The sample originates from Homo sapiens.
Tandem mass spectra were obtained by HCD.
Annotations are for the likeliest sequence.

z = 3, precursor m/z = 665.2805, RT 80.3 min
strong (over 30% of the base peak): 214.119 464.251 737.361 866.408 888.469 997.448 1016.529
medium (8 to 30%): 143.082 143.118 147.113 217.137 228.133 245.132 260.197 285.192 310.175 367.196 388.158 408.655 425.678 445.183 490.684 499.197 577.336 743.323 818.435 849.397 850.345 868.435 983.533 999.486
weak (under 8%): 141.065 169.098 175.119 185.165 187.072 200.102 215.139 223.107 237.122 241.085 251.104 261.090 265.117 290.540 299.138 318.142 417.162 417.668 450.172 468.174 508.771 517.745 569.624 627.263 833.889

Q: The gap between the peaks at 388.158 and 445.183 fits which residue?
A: The two peaks differ by 57.025; this matches glycine (G), residue mass 57.021.

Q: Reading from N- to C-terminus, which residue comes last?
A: K, lysine.

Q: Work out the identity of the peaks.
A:
147.113	y1
223.107	a2
251.104	b2
261.090	int. ME
310.175	y2
367.196	y3
388.158	b3
417.162	b7-NH3 2+
425.678	b7 2+
445.183	b4
464.251	y4
490.684	b8-NH3 2+
499.197	b8 2+
577.336	y5
737.361	y6
850.345	b7
866.408	y7
997.448	y8

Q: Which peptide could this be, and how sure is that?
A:
#1 SYHGYNQM(ox)MEC(cam)LPGYK (high)

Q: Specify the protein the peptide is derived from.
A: Latent-transforming growth factor beta-binding protein 1 (LTBP1, Q14766), residues 602 to 617.

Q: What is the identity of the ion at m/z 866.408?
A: It is y7 at m/z 866.408: the last 7 residues (ECLPGYK), charge 1+.